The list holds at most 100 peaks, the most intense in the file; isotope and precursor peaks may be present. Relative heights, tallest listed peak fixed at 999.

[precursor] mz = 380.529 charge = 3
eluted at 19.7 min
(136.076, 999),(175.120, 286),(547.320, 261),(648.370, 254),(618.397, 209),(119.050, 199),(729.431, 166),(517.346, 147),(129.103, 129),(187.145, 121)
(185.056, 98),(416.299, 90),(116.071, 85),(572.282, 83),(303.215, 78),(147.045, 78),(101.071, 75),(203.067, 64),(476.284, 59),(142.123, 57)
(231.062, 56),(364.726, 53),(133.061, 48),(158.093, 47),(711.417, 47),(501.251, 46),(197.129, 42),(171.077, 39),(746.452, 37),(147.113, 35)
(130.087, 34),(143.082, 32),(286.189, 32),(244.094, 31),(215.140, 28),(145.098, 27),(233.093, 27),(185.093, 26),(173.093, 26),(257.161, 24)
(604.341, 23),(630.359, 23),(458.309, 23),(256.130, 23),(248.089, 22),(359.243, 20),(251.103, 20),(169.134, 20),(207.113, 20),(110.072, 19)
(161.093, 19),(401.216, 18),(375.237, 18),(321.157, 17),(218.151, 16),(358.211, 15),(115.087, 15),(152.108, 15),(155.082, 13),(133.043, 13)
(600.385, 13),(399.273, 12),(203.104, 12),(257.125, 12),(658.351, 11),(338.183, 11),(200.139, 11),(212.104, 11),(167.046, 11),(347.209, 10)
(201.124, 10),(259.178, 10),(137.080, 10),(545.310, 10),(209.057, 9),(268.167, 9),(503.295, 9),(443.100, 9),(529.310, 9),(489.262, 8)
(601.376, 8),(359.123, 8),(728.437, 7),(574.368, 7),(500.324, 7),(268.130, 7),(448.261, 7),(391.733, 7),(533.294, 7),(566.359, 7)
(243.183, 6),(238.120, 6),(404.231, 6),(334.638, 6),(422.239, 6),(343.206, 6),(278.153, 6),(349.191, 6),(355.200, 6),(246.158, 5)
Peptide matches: {"YDDQTTLKR": "99%"}
Formula: C48H78N14O18 | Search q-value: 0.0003 | Protein match: Peptidase S24 (FUT82_12545, A0AAE6IWX2) | Neutral mass: 1138.565 Da
Fragment ions:
136.08  Y immonium
175.12  y1
618.40  y5
729.43  y6-NH3
517.35  y4
416.30  y3
303.22  y2
101.07  Q immonium
203.07  int(DD-CO)
231.06  int(DD)
364.73  y6-H2O++
158.09  y1-NH3
746.45  y6
286.19  y2-NH3
244.09  int(DQ)
185.09  int(TT-H2O)
251.10  a2
600.39  y5-H2O
399.27  y3-NH3
203.10  int(TT)
200.14  y3-NH3++
259.18  y4++
137.08  Y immonium isotope
601.38  y5-NH3
359.12  int(DDQ)
728.44  y6-H2O
500.32  y4-NH3
422.24  y7-H2O++
Probably mixed in: ITATTVR, charge 2, m/z 381.23; its peaks: b2 215.14, y3 375.24, y4 476.28, y5 547.32, y6 648.37

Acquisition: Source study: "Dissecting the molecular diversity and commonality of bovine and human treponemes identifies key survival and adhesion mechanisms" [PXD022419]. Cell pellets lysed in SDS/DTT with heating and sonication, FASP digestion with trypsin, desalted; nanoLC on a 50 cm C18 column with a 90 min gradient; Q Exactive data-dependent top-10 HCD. Cleavage enzyme: trypsin. Spectrometer: Q Exactive.